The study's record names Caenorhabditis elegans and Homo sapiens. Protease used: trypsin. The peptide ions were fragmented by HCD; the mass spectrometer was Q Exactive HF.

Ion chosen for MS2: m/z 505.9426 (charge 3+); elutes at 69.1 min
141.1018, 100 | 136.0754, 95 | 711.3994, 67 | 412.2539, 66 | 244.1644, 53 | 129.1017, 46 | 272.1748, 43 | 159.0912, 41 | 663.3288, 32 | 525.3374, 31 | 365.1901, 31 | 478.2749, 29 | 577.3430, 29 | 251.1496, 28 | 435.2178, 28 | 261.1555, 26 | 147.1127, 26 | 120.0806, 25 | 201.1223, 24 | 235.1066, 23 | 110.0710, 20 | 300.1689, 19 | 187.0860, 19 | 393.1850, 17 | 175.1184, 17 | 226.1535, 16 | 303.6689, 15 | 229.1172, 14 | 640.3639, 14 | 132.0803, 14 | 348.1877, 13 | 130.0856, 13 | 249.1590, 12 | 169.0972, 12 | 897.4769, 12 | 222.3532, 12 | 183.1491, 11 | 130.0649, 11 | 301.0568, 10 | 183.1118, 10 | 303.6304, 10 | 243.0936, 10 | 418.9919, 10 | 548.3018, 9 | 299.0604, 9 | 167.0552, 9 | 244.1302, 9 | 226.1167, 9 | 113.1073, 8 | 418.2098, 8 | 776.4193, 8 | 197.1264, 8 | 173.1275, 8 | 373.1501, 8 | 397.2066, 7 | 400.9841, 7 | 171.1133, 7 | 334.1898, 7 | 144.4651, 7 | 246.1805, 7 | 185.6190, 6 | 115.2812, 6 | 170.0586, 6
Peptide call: LHNLVYLDLSSNK
Conf.: 99%
Formula: C68H110N18O21; Theoretical neutral mass: 1514.8093 Da; Mass error: -2.2 ppm; Share of listed intensity explained: 34%; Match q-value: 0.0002; Stretches of unproven order: L1-H2
Fragment matches: {"imm. H": 110.0710, "y1-18": 129.1017, "y1-17": 130.0856, "imm. Y": 136.0754, "y1": 147.1127, "y2-17": 244.1302, "b2": 251.1496, "y2": 261.1555, "y3": 348.1877, "b3": 365.1901, "y4": 435.2178, "b4": 478.2749, "y5": 548.3018, "b5": 577.3430, "y6": 663.3288, "y7": 776.4193}